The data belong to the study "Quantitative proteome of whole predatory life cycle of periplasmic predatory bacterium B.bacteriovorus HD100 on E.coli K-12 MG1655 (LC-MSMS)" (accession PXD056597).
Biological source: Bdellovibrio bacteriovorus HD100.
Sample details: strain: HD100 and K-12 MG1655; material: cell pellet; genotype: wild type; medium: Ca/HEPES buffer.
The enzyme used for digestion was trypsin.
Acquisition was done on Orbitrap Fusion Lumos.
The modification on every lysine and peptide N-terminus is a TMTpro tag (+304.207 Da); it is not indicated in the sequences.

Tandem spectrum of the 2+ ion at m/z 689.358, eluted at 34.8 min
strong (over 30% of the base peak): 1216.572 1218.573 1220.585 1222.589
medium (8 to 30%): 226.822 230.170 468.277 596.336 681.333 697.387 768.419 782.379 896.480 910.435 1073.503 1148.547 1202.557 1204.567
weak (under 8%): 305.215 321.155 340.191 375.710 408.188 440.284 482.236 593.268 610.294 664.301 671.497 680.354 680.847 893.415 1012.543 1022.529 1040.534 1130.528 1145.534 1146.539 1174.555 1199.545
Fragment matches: 482.236 (y4) | 610.294 (y5) | 681.333 (y6) | 782.379 (y7) | 910.435 (y8) | 468.277 (b1) | 596.336 (b2) | 697.387 (b3) | 768.419 (b4) | 896.480 (b5) | 1040.534 (b7) | 321.155 (y2-NH3) | 408.188 (y3-NH3) | 593.268 (y5-NH3) | 664.301 (y6-NH3) | 893.415 (y8-NH3) | 1022.529 (b7-H2O) | 440.284 (a1) | 1012.543 (a7) | 680.354 (p-H2O^2) | 680.847 (p-NH3^2) | 305.215 (cleaved tag)
First choice: YQTAQGSYR [confident, 99%]
Chemical formula: C54[13C]7H93N15[15N]2O19 | Calculated mass: 1376.7009 Da | Cleavages seen: 6 of 8 | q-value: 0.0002 | Protein: PAS domain-containing protein (Bd3679, Q6MH77) | Species: Bdellovibrio bacteriovorus | Order taken from the database: G6-S7, Y8-R9